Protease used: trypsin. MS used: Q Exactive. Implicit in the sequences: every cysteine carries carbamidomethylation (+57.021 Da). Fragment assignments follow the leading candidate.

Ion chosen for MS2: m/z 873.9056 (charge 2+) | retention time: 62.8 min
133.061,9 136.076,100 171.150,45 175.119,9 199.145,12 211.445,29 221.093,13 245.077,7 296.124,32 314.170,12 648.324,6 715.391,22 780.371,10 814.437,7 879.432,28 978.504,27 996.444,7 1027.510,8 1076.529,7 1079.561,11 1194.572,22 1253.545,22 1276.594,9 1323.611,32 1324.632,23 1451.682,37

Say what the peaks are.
{"y2": 133.061, "y3": 296.124, "b2": 199.145, "b3": 314.170, "b7": 879.432, "b8": 978.504, "b9": 1079.561, "b10": 1194.572, "b11": 1323.611, "b12": 1451.682, "a2": 171.150, "internal YG": 221.093, "internal DE": 245.077, "imm(Y)": 136.076}

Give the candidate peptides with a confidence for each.
VVDWLEHVTDEQYGG
Probability: 0.99